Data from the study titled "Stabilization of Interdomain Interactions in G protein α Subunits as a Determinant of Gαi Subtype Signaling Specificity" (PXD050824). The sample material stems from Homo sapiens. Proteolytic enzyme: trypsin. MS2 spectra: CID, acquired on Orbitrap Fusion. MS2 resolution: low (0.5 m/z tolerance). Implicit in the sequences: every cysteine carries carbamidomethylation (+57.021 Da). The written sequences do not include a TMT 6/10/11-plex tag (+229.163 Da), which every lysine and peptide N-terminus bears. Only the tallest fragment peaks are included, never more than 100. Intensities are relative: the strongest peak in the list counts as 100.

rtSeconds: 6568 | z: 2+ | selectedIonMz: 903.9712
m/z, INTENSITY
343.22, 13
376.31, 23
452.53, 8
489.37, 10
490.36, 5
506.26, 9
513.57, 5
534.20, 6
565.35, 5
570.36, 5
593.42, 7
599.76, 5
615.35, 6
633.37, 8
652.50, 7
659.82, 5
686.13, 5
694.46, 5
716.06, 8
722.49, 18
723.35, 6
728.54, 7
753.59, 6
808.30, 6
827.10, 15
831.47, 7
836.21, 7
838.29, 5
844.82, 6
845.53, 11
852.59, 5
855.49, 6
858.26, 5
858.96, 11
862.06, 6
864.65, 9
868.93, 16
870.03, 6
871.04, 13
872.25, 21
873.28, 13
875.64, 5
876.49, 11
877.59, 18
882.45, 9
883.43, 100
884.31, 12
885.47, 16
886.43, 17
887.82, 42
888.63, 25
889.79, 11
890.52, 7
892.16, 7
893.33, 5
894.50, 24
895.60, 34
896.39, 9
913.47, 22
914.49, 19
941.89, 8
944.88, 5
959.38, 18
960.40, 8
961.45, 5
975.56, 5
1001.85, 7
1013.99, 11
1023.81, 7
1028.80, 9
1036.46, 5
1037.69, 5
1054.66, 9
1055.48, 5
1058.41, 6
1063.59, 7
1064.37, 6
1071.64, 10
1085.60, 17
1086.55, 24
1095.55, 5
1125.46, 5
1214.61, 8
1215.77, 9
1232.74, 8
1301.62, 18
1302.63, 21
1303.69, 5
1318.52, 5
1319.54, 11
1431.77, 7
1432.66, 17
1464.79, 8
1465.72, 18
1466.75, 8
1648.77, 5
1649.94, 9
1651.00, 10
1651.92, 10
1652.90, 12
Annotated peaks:
mz,ion
376.31,y1
489.37,y2
652.50,y3
753.59,y4
913.47,y5
1085.60,y7
1214.61,y8
1301.62,y9
1464.79,y10
343.22,b1
506.26,b2
593.42,b3
722.49,b4
894.50,b6
1318.52,b9
1431.77,b10
876.49,b6-H2O
1036.46,b7-H2O
565.35,a3
694.46,a4
723.35,b4 13C
Sequence: LYSEGDCTYLK, confident
Mods: only the fixed ones | Molecular formula: C75[13C]8H129N15[15N]2O25S | Monoisotopic mass: 1805.9275 Da | Protein match: Methylcrotonoyl-CoA carboxylase subunit alpha, mitochondrial (MCCC1, Q96RQ3) | Location: 589-599 | Organism: Homo sapiens | Observed mass: 1805.928 Da | Order not shown by the fragments: G5-D6